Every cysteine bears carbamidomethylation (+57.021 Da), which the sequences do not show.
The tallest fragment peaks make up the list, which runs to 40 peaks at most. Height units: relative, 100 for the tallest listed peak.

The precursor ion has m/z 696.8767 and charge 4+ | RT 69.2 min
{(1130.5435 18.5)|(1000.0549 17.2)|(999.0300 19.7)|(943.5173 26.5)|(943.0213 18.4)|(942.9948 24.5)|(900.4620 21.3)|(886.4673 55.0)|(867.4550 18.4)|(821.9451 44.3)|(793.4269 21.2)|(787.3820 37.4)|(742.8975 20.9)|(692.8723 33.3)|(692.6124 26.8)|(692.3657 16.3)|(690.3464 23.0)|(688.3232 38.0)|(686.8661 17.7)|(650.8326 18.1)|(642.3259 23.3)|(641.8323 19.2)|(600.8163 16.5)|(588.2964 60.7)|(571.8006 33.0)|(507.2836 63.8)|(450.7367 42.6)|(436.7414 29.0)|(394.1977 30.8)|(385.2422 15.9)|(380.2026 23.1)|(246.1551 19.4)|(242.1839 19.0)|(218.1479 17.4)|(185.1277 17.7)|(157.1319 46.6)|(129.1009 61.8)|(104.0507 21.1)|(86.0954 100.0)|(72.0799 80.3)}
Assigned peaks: y(2) = 218.1479; y(6) = 588.2964; y(11) = 1130.5435; y(14)^2+ = 742.8975; y(15)^2+ = 793.4269; y(16)^2+ = 821.9451; y(17)^2+ = 886.4673; y(18)^2+ = 943.0213; y(24)^3+ = 867.4550; b(2) = 185.1277; b(6) = 688.3232; b(7) = 787.3820; b(7)^2+ = 394.1977; b(8) = 900.4620; b(8)^2+ = 450.7367; b(9)^2+ = 507.2836; b(10)^2+ = 571.8006; b(12)^2+ = 650.8326; b(18)^2+ = 999.0300; y(1)-H2O = 129.1009; b(12)-H2O^2+ = 641.8323; b(12)-NH3^2+ = 642.3259; a(2) = 157.1319; prec-H2O^4+ = 692.3657; prec-NH3^4+ = 692.6124; LK internal = 242.1839; GTLL internal = 385.2422; immonium V = 72.0799; immonium L/I = 86.0954; immonium M = 104.0507; y(18)^2+ 13C = 943.5173
Best match: ALNDHHVLLEGTLLKPNMVTPGSEAK [very likely, 90%]
Modifications: none
Chemical formula: C122H202N34O38S
Calculated mass: 2783.4640 Da
Matched intensity: 84%
Bonds covered: 12 of 25
Protein match: Fructose-bisphosphate aldolase (L484_013807, W9R450)
Measured neutral mass: 2783.478 Da
Order taken from the database: A1-L2, N3-H6, L13-K15, P16-M18, V19-T20, P21-E24, A25-K26

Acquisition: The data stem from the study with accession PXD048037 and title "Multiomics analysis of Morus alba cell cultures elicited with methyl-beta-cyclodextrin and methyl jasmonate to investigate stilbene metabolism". Sample origin: Morus alba. Conditions of this sample: material: suspension culture cells; extract: total protein, phenol extraction, tryptic digest. Digest: trypsin. Acquisition: CID on 6550 iFunnel Q-TOF LC/MS.